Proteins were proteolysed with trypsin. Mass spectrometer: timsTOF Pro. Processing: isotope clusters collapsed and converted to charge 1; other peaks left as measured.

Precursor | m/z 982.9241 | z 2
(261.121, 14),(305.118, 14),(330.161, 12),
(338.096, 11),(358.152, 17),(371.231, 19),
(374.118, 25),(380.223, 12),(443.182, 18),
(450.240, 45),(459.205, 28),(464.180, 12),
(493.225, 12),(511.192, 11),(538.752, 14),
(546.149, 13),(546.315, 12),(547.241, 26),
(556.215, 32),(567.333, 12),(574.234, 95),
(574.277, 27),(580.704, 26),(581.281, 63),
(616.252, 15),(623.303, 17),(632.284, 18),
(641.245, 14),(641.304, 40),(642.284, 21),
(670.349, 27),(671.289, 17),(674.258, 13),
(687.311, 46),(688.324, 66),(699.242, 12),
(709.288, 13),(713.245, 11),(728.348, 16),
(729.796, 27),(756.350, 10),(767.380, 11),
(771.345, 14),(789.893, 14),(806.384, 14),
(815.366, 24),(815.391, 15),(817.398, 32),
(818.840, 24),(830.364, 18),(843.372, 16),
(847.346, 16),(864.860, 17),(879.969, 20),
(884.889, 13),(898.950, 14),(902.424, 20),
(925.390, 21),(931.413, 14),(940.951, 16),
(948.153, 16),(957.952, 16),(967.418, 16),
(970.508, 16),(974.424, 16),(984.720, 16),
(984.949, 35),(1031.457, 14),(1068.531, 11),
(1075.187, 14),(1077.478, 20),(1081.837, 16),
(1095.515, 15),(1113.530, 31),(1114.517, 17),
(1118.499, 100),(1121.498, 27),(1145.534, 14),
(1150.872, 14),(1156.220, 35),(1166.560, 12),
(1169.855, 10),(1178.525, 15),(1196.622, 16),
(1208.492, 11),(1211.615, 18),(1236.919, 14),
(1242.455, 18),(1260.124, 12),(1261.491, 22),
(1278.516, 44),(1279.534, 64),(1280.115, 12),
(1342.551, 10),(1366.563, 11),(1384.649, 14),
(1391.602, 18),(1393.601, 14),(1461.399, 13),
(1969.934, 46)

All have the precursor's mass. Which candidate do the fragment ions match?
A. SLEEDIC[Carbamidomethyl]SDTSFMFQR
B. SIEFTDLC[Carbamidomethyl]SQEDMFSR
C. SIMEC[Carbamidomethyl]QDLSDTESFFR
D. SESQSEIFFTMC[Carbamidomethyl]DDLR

A, sequence SLEEDIC[Carbamidomethyl]SDTSFMFQR.

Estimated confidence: 0.99
Matched peaks: y3 at 450.240; y4 at 581.281; y5 at 728.348; y6 at 815.391; y8 at 1031.457; y9 at 1118.499; y10 at 1278.516; y11 at 1391.602; b3 at 330.161; b4 at 459.205; b5 at 574.234; b6 at 687.311; b7 at 847.346; y10-NH3 at 1261.491; b5-H2O at 556.215; b12-H2O at 1366.563; precursor-NH3 2+ at 974.424; internal-EED at 374.118